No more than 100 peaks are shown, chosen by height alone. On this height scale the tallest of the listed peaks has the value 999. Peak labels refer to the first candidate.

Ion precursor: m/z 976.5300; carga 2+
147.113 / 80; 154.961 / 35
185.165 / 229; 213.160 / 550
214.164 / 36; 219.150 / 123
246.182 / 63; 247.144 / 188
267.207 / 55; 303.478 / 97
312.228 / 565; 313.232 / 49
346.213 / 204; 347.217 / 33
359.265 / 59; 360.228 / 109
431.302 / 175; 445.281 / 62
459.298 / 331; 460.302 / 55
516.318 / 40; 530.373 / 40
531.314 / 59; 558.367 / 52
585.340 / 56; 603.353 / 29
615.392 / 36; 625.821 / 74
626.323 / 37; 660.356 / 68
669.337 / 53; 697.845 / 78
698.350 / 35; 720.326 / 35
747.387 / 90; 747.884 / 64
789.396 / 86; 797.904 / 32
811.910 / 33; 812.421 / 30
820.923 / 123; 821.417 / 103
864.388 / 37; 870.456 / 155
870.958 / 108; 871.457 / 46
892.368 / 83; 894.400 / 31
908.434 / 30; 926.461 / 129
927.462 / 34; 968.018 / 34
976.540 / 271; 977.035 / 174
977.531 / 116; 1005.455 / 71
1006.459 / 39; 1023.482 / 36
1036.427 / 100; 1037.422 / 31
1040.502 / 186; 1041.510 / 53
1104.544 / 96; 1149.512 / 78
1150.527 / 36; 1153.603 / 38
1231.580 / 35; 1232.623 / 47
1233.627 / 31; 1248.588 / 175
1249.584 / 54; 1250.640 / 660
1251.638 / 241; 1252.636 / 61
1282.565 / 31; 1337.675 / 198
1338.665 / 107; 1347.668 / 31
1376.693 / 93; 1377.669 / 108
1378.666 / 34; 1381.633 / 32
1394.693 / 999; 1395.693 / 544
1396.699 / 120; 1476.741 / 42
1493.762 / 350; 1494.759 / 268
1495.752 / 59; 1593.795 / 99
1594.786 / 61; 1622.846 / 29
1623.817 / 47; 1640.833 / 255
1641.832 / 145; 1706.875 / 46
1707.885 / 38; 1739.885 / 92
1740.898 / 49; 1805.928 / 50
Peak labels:
ion	m/z
y1 +K	147.113
y2 +V	246.182
y3 +L	359.265
y5 +GD	531.314
y6 +E	660.356
y7 +E	789.396
y8 +H	926.461
y9 +N	1040.502
y10 +I	1153.603
y11 +P	1250.640
y11^2	625.821
y12 +S	1337.675
y12^2	669.337
y13 +G	1394.693
y13^2	697.845
y14 +V	1493.762
y14^2	747.387
y15 +F	1640.833
y15^2	820.923
y16 +V	1739.885
y16^2	870.456
b2 +IV	213.160
b3 +V	312.228
b4 +F	459.298
b5 +V	558.367
b6 +G	615.392
b15	1593.795
b16 +L	1706.875
b17 +V	1805.928
y9-NH3	1023.482
y11-H2O	1232.623
y13-H2O	1376.693
y13-NH3	1377.669
y14-NH3	1476.741
y15-NH3	1623.817
y15-H2O^2	811.910
a2	185.165
a4	431.302
a5	530.373
precursor-NH3^2	968.018
internal VF-CO	219.150
internal VF	247.144
internal VVF	346.213
internal VVFV	445.281
b2 M+1	214.164
b3 M+1	313.232
internal VVF M+1	347.217
b4 M+1	460.302
y11^2 M+1	626.323
y13^2 M+1	698.350
y14^2 M+1	747.884
y16^2 M+1	870.958
y16^2 M+2	871.457
y8 M+1	927.462
y9 M+1	1041.510
y11-H2O M+1	1233.627
y11 M+1	1251.638
y11 M+2	1252.636
y13-NH3 M+1	1378.666
y13 M+1	1395.693
y13 M+2	1396.699
y14 M+1	1494.759
y14 M+2	1495.752
b15 M+1	1594.786
y15 M+1	1641.832
b16 M+1	1707.885
y16 M+1	1740.898
Putative IDs:
#1 IVVFVGSPINHEEGDLVK (99%)
Modifications: none; Molecular formula: C89H142N22O27; Monoisotopic mass: 1951.0415 Da; Mass error: +2.0 ppm; Explained intensity: 80%; Backbone bonds with an ion: 15 of 17; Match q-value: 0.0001; Protein's organism: Drosophila melanogaster

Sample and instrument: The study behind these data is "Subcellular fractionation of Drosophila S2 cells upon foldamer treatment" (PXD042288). The sample material stems from Drosophila melanogaster. Sample details: material: cultured cells; medium: Schneider's Drosophila medium; time: 48 h. Protein cleavage by trypsin. These are HCD spectra acquired on Q Exactive HF.